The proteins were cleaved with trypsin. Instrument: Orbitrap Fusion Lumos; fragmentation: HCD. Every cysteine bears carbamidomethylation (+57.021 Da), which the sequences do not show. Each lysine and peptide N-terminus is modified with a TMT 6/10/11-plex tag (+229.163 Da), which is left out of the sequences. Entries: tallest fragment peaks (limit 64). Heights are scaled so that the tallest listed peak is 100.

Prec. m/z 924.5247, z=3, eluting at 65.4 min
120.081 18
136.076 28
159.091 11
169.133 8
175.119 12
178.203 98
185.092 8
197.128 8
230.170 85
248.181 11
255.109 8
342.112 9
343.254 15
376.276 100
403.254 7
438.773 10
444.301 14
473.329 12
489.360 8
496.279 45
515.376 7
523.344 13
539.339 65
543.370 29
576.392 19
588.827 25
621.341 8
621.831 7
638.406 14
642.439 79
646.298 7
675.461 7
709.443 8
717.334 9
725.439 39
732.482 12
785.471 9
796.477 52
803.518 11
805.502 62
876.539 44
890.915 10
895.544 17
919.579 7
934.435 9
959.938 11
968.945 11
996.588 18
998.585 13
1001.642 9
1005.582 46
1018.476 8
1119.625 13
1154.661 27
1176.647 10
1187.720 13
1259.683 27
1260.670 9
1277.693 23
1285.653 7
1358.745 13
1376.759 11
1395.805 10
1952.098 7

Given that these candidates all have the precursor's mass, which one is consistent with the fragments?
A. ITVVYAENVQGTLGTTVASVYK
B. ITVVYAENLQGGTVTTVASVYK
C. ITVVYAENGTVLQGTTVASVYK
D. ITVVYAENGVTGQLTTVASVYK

(C)
Matching b and y ions: 16 for A, 15 for B, 20 for C and 18 for D.

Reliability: 99%
Fragment assignments: y1 (376.28); intact tag (230.17); b4 (642.44); y2 (539.34); b5 (805.50); y5 (796.48); b7 (1005.58); b6 (876.54); y4 (725.44); b3 (543.37); imm. Y (136.08); b10-H2O (1259.68); y9 (1154.66); b10 (1277.69); y7 (996.59); y6 (895.54); b1 (343.25); b2 (444.30); y3 (638.41); b8 (1119.63); b11-H2O (1358.75); b11 (1376.76); b9 (1176.65); y11 (1395.81); b10-NH3 (1260.67); a3 (515.38)